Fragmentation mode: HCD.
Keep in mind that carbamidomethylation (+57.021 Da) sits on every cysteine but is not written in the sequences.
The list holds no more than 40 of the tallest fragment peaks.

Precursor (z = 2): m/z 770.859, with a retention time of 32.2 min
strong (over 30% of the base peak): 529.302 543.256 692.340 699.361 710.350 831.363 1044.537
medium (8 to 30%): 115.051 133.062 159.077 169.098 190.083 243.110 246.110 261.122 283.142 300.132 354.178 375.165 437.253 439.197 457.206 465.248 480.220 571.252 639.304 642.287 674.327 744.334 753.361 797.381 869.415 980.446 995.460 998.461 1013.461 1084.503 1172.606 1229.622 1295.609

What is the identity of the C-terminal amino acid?
Glycine, written G.

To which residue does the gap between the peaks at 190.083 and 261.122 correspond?
The interval measures 71.039 and matches alanine (A), residue mass 71.037.

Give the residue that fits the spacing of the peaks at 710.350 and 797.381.
A difference of 87.031 is observed; it matches serine (S), residue mass 87.032.

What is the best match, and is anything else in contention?
TGSPGGPGVSGGSPAGGAGGG
Est. probability: 0.99

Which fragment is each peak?
y2-H2O 115.05
y2 133.06
b2 159.08
PA internal 169.10
y3 190.08
y4-H2O 243.11
b3 246.11
y4 261.12
PAGG internal 283.14
PAGGA internal 354.18
y6 375.17
b6-H2O 439.20
b6 457.21
PGGPGV internal 465.25
y8 543.26
b9-H2O 692.34
b9 710.35
y11 744.33
b10 797.38
y12 831.36
b13-H2O 980.45
b13 998.46
y15 1084.50
y18 1295.61

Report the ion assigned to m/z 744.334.
m/z 744.334 is y11: the last 11 residues (GGSPAGGAGGG), charge 1+.

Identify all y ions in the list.
y2, y3, y4, y6, y8, y11, y12, y15 and y18.